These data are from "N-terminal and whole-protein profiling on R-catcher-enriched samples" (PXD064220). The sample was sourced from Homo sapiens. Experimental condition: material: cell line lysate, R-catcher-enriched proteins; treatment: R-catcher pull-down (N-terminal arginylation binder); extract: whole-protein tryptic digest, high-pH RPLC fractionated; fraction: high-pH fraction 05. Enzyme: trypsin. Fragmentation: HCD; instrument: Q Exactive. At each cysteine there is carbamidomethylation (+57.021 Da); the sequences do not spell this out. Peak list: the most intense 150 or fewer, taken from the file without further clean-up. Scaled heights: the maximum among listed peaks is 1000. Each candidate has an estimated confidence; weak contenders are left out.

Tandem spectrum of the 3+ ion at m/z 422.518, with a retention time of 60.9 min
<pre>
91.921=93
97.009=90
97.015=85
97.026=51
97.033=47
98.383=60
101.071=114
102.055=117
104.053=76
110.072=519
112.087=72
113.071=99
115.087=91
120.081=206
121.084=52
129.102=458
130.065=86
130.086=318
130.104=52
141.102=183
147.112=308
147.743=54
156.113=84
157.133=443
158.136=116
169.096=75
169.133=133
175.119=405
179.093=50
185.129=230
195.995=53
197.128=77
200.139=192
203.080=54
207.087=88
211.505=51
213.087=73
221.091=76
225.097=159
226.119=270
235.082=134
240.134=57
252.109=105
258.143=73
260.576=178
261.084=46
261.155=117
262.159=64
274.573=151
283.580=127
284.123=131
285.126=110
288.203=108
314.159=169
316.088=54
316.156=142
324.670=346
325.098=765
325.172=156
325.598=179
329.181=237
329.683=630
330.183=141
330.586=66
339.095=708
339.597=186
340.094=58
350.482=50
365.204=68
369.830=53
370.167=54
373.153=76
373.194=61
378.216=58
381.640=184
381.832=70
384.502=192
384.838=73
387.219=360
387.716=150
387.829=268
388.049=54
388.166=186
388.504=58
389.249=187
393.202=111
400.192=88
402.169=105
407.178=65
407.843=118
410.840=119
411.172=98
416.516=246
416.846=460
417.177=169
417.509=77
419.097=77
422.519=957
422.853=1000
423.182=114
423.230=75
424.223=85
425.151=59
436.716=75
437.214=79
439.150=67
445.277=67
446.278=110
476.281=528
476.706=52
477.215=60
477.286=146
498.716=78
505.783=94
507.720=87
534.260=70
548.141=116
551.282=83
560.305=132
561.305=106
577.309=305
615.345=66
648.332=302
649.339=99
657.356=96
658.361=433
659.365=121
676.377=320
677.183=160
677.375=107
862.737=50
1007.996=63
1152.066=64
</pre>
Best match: NHEEEISTLR with a calcium ion in place of two protons (+37.947 Da) (unlocalised)
Match probability: 90%
Protein match: Keratin, type I cytoskeletal 19 (KRT19, P08727); Position in protein: 217-226; Protein's organism: Homo sapiens; Observed mass: 1264.532 Da
Fragment matches:
  102.055 imm E
  110.072 imm H
  112.087 imm R-NH3
  175.119 y1
  235.082 b2-NH3
  252.109 b2
  274.573 b4++
  288.203 y2
  330.586 b5-NH3++
  339.095 b5++
  339.597 b5++ M+1
  384.502 y9+++
  384.838 y9+++ M+1
  389.249 y3
  416.516 precursor-H2O+++
  416.846 precursor-NH3+++
  417.177 precursor-NH3+++ M+1
  417.509 precursor-NH3+++ M+2
  419.097 b3
  422.519 precursor+++
  422.853 precursor+++ M+1
  424.223 y7++
  439.150 b7++
  476.281 y4
  477.286 y4 M+1
  498.716 y8-H2O++
  507.720 y8++
  548.141 b4
  677.183 b5